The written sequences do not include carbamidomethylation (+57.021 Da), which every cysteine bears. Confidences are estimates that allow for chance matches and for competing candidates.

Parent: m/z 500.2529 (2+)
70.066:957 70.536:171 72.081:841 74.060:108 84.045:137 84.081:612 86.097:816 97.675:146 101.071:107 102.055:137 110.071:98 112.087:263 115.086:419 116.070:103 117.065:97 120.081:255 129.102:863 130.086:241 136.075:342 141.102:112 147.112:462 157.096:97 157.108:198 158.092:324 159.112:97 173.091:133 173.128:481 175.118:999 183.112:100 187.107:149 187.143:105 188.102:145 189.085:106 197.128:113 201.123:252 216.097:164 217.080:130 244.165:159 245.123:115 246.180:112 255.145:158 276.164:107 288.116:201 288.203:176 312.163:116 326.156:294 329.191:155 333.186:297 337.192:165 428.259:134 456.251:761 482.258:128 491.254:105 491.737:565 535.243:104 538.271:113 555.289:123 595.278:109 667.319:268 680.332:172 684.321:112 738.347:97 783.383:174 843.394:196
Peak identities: {"175.118": "y1", "333.186": "y3", "680.332": "y6", "843.394": "y7", "538.271": "b4", "667.319": "b5", "738.347": "b6", "157.108": "y1-H2O", "158.092": "y1-NH3", "245.123": "y2-NH3", "491.254": "precursor-H2O²⁺", "491.737": "precursor-NH3²⁺", "288.116": "internal EAS", "84.045": "imm E-H2O", "102.055": "imm E", "112.087": "imm R-NH3", "120.081": "imm F", "136.075": "imm Y"}
Ranked matches:
1. RYFAEASR, 0.99
Precursor error: -2.1 ppm; Share of listed intensity explained: 30%; Precursor neutral mass: 998.491 Da

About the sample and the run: The proteins were cleaved with trypsin. The peptide ions were fragmented by HCD; the mass spectrometer was Q Exactive Plus.